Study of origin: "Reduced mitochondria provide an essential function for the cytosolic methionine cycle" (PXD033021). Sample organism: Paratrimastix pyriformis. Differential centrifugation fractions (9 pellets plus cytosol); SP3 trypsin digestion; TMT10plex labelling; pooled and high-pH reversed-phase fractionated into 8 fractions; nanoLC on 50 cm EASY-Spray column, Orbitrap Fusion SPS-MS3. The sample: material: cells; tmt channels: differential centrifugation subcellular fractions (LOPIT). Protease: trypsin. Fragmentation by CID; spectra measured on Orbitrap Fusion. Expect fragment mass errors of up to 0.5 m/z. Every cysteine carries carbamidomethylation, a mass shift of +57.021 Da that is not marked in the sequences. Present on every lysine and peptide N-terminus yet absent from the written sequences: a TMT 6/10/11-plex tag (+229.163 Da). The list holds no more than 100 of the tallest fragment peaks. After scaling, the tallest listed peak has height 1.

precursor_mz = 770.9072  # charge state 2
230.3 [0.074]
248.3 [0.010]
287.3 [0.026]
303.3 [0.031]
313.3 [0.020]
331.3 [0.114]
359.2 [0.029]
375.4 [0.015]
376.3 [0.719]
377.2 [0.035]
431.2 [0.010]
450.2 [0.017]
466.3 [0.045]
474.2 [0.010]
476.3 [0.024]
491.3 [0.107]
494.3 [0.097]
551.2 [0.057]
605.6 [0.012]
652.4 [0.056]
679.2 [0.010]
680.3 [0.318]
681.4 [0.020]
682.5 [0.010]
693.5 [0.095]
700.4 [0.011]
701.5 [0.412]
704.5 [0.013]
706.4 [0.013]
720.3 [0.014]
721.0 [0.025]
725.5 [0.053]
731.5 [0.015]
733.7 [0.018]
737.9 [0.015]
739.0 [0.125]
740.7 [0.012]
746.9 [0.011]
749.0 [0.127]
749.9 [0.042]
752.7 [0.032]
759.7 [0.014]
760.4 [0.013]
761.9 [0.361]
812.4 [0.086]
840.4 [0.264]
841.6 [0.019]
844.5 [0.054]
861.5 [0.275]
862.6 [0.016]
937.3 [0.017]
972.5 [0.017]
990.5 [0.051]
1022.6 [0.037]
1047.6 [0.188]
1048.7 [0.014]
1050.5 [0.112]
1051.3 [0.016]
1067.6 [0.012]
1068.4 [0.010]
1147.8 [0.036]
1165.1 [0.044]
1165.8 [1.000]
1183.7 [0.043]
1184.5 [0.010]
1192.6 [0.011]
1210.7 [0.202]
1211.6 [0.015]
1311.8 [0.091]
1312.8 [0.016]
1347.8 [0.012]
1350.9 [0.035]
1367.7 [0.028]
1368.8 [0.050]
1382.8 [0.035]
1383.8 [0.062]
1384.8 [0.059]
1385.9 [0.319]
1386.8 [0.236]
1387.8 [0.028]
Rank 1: TYGECPIDK 0.99
Formula: C62[13C]8H111N13[15N]2O21S; Monoisotopic mass: 1539.8009 Da; Share of listed intensity explained: 55%; Cleavages seen: 7 of 8; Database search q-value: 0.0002; Order taken from the database: P6-I7
Assigned peaks:
  376.3 y1+
  701.5 y4+
  761.9 prec-H2O++
  680.3 b4+
  861.5 y5+
  840.4 b5+
  1210.7 y8+
  1047.6 y7+
  331.3 b1+
  1050.5 b7+
  491.3 y2+
  494.3 b2+
  812.4 a5+
  551.2 b3+
  652.4 a4+
  844.5 y5-NH3+
  990.5 y6+
  466.3 a2+
  1022.6 a7+
  377.2 y1+ 13C
  303.3 a1+
  359.2 y1-NH3+
  476.3 b2-H2O+
  681.4 b4+ 13C
  862.6 y5+ 13C
  1211.6 y8+ 13C
  1048.7 y7+ 13C